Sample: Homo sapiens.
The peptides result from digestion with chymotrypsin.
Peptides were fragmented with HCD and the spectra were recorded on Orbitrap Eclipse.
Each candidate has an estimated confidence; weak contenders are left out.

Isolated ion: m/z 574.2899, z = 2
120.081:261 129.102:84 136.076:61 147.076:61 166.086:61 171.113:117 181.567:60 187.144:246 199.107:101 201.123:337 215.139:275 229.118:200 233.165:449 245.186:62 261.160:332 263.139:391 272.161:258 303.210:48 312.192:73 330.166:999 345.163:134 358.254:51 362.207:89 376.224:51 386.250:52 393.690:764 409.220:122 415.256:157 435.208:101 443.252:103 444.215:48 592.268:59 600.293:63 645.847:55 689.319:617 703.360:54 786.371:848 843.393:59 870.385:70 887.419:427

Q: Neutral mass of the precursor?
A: 1146.565 Da; that is (m/z − 1.00728) times 2.

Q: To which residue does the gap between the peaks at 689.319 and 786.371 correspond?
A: The distance between the peaks is 97.052, which fits the residue mass of proline (P), 97.053.

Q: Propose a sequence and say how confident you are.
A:
1. FLTPPC(cam)ARW	near certain

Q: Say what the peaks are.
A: immonium F 120.081; internal TP-28 171.113; internal LT-28 187.144; internal TP 199.107; internal LT 215.139; a2 233.165; b2 261.160; internal LTP 312.192; y5^2 345.163; b3 362.207; y6^2 393.690; y7-18^2 435.208; y7^2 444.215; y4 592.268; y5 689.319; y6 786.371; y7-17 870.385; y7 887.419